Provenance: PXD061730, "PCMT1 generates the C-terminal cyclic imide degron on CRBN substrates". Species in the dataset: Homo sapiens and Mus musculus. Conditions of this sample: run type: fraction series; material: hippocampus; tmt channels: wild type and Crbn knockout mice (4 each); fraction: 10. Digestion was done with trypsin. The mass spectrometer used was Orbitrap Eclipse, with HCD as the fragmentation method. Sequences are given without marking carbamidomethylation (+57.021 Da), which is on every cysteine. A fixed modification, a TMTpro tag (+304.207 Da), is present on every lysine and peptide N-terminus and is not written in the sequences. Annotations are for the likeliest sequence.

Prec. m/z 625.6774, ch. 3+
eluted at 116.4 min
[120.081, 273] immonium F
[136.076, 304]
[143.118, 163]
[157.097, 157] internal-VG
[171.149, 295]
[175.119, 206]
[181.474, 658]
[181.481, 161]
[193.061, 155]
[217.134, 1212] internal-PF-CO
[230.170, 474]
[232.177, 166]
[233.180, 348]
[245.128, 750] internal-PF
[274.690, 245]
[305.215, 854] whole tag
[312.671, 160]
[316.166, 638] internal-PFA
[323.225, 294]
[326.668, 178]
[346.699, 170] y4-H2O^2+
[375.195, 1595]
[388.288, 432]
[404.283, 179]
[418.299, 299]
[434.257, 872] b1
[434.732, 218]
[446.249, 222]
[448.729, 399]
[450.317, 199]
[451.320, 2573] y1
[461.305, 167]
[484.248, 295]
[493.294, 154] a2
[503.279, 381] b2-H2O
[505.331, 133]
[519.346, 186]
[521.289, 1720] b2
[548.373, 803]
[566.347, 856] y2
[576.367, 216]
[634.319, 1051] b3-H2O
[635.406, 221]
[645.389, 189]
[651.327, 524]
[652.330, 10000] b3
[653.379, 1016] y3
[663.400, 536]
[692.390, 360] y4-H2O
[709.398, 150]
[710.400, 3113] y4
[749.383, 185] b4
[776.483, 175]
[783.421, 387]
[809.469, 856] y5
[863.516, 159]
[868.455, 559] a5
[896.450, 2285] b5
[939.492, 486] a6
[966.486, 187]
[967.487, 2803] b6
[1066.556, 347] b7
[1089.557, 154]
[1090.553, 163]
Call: ESMPFAVVGSDK [very strong, 99%]
Modified residues: only the fixed ones | Monoisotopic mass: 1874.0105 Da | Error: -0.1 ppm | Matched intensity: 74% | Backbone bonds with an ion: 11 of 11 | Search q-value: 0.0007 | Neutral mass: 1874.010 Da